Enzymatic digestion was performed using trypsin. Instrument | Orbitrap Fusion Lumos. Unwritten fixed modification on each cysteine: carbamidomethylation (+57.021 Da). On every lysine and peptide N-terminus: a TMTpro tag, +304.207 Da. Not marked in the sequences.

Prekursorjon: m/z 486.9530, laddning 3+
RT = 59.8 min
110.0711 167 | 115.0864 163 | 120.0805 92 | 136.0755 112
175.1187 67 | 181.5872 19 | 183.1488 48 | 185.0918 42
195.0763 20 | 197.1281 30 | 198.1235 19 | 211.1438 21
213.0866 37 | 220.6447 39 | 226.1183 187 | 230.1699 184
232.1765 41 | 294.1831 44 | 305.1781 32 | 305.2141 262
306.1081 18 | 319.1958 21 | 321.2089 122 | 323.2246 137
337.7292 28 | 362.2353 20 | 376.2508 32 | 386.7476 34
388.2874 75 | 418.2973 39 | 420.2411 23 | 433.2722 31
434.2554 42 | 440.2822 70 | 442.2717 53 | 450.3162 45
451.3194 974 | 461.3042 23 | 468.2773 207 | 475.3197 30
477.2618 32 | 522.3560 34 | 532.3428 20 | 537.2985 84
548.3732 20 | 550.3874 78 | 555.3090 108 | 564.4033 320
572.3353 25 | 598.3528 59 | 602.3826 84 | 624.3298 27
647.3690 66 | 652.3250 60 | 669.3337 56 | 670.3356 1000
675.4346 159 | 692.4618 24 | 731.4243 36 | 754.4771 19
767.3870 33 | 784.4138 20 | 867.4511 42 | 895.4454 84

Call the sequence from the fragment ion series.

Precursor: m/z 486.9530; charge: 3+; neutral mass: 1457.837 Da.

y ions read from the C-terminal end; the starting point is water plus a proton (19.018):
y1 451.3194: +432.3016 = K(+304.21)
y2 564.4033: +113.0839 = L/I
y3 692.4618: +128.0585 = Q
The gap from the last y ion to the whole peptide (MH+) is 766.38, which corresponds to residues left unassigned

b series, N-terminal end first, starting from the mass of a proton (1.007):
b1 468.2773: +467.2700 = Y with the terminal +304.21
b2 555.3090: +87.0317 = S
b3 670.3356: +115.0266 = D
b4 767.3870: +97.0514 = P
b5 895.4454: +128.0584 = Q
From: last b ion; to: whole peptide (MH+ - H2O); difference: 545.39 = possibly K(+304.21) + L/I

Spectrum assigned to YSDPQIK (calc. 1457.838 Da). These steps cannot tell L from I.

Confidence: secure, 99%
Peak assignments:
670.34  b3
451.32  y1
564.40  y2
305.21  intact tag
468.28  b1
226.12  internal-PQ
675.43  y3-NH3
136.08  imm Y
555.31  b2
537.30  b2-H2O
895.45  b5
440.28  a1
652.33  b3-H2O
185.09  internal-DP-CO
867.45  a5
213.09  internal-DP
386.75  y4-NH3^2
767.39  b4
692.46  y3
198.12  internal-PQ-CO